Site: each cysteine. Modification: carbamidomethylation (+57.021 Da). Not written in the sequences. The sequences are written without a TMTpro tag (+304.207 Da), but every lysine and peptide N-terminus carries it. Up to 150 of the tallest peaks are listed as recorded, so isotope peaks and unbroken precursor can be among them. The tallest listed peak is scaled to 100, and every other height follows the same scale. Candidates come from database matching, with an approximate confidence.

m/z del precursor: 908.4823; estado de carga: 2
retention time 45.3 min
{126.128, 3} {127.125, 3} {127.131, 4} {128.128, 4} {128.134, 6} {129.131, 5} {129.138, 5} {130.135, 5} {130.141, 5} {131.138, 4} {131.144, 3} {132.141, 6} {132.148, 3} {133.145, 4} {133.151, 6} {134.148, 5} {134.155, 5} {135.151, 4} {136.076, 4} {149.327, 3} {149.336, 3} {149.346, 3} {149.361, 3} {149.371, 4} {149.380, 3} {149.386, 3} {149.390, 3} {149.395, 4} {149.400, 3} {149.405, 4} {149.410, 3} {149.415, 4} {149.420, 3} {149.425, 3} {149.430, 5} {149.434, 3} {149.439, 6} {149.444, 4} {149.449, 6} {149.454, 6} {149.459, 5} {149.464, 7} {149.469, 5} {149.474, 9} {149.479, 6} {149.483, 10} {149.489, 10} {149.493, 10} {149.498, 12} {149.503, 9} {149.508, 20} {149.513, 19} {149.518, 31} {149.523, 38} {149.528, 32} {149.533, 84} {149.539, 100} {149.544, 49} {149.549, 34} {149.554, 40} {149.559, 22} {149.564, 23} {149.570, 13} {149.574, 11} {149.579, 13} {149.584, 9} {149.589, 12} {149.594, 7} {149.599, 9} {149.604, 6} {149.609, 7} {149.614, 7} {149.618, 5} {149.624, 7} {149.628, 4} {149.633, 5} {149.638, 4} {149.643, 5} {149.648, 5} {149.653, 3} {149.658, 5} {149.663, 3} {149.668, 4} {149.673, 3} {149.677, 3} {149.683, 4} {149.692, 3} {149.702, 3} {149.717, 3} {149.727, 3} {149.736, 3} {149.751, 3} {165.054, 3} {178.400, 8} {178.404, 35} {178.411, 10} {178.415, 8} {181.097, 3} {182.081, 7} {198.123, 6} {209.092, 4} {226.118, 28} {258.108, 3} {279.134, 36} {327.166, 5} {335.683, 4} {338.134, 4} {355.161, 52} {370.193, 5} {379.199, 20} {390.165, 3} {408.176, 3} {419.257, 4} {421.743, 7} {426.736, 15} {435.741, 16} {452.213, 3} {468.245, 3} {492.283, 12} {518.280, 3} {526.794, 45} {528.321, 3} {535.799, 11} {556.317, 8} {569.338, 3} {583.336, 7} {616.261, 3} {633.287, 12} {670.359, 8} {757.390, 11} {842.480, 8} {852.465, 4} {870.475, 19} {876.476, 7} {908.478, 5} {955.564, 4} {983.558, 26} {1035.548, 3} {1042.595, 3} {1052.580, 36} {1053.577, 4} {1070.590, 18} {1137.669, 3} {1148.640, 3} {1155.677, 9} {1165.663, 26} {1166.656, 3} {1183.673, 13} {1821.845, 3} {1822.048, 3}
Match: NHNSLLSLPQEPY
Est. probability: 0.99
Modifications: only the fixed ones | Molecular formula: C75[13C]7H127N19[15N]2O25 | Precursor error: +0.7 ppm | Intensity explained: 32% | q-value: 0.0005 | Protein's organism: Homo sapiens | Termini: one end was not made by the enzyme | Stretches of unproven order: P9-Q10
Fragment assignments:
182.081  y1+
279.134  y2+
408.176  y3+
633.287  y5+
419.257  b1+
556.317  b2+
670.359  b3+
757.390  b4+
870.475  b5+
983.558  b6+
492.283  b6++
1070.590  b7+
535.799  b7++
1183.673  b8+
390.165  y3-H2O+
616.261  y5-NH3+
852.465  b5-H2O+
1052.580  b7-H2O+
526.794  b7-H2O++
1165.663  b8-H2O+
583.336  b8-H2O++
528.321  a2+
842.480  a5+
955.564  a6+
1042.595  a7+
1155.677  a8+
908.478  precursor++
355.161  int(PQE)
452.213  int(PQEP)
468.245  int(LPQE)
136.076  Imm-Y
126.128  reporter
127.125  reporter
127.131  reporter
128.128  reporter
128.134  reporter
129.131  reporter
129.138  reporter
130.135  reporter
130.141  reporter
131.138  reporter
131.144  reporter
132.141  reporter
132.148  reporter
133.145  reporter
133.151  reporter
134.148  reporter
134.155  reporter
135.151  reporter
1053.577  b7-H2O+ isotope
1166.656  b8-H2O+ isotope

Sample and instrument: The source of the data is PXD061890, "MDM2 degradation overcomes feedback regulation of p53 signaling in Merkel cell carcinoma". The analysed material came from Homo sapiens. Cells lysed in 8 M urea/EPPS, reduced (TCEP), alkylated (iodoacetamide), methanol-chloroform precipitated, trypsin digested, TMT labelled and fractionated; analysed on Orbitrap Fusion Lumos. The proteins had been digested by trypsin. Spectra from Orbitrap Fusion Lumos, fragmentation method HCD.